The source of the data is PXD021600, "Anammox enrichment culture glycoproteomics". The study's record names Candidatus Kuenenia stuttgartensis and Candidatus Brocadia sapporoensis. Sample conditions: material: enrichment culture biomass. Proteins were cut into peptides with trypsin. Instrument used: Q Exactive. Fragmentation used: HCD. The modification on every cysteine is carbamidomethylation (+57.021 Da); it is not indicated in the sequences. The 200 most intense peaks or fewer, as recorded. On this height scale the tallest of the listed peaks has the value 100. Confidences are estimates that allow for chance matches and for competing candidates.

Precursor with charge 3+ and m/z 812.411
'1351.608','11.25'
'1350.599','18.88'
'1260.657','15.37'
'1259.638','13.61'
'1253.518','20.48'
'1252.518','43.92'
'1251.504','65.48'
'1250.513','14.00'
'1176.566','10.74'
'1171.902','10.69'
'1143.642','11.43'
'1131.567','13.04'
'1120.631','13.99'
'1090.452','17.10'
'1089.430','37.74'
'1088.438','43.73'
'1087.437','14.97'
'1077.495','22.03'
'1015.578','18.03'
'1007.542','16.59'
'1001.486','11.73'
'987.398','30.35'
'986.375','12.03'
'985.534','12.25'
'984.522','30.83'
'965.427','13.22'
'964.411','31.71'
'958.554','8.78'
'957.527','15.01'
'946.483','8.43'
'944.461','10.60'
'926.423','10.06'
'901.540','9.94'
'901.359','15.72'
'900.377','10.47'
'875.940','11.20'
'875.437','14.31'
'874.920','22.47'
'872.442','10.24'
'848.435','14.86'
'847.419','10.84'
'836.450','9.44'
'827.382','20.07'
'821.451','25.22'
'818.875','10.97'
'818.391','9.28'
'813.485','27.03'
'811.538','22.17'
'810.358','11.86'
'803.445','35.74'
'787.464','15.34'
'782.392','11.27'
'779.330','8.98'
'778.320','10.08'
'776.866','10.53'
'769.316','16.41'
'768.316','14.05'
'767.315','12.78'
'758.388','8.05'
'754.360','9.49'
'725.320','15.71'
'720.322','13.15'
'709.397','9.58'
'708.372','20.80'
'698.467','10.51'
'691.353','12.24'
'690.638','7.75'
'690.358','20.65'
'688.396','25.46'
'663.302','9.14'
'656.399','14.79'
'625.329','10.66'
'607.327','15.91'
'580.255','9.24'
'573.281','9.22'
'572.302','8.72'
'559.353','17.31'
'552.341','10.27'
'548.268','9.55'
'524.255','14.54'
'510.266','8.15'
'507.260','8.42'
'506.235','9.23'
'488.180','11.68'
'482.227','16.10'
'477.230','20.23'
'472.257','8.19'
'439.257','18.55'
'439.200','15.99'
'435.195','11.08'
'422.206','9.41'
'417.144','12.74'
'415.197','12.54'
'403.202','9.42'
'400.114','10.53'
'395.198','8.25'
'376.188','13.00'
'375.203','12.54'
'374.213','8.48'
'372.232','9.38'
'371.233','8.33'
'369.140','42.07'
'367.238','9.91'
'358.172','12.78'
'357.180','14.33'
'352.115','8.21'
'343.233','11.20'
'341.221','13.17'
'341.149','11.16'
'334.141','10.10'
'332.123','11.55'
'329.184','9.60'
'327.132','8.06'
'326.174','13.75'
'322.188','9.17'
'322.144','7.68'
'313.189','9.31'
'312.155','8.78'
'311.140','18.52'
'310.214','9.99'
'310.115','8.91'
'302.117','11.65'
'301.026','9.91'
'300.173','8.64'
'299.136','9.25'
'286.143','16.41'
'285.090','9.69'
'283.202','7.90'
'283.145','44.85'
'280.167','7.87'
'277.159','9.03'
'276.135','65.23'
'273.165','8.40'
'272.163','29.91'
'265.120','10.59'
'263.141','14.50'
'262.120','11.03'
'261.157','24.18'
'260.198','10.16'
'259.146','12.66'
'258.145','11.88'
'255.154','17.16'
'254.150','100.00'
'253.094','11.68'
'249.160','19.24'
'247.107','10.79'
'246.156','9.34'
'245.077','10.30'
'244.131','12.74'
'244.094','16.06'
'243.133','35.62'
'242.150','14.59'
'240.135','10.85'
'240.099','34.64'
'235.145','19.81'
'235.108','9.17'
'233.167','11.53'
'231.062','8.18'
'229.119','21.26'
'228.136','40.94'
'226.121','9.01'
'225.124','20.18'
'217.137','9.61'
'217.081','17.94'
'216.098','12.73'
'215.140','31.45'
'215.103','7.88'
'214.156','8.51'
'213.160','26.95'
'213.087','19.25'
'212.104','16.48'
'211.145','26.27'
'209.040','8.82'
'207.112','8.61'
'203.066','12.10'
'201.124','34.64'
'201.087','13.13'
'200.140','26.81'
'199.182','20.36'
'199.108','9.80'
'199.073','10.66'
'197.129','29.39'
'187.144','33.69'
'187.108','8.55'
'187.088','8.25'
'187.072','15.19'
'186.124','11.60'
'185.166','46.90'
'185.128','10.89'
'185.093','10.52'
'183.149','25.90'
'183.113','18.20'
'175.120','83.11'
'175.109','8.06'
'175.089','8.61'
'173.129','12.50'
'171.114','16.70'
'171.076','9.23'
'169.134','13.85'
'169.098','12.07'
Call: AIHDGITIYFQVIWDDATDNK
Posterior probability: 90%
Could also be: n/a
Mods: none
Chemical formula: C111H163N27O35
Matched intensity: 12%
Backbone bonds with an ion: 16 of 20
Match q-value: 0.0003
Neutral mass: 2434.211 Da
Residues the ladder does not order: A1-I2, D4-I6, N20-K21
Fragment annotation: 185.128 b2 | 244.131 y2-NH3 | 261.157 y2 | 322.188 b3 | 358.172 y3-H2O | 376.188 y3 | 477.230 y4 | 548.268 y5 | 607.327 b6 | 663.302 y6 | 690.358 b7-H2O | 708.372 b7 | 778.320 y7 | 779.330 y7 13C | 803.445 b8-H2O | 821.451 b8 | 944.461 b16++ | 964.411 y8 | 984.522 b9 | 985.534 b9 13C | 1077.495 y9 | 1131.567 b10 | 1176.566 y10 | 1259.638 b11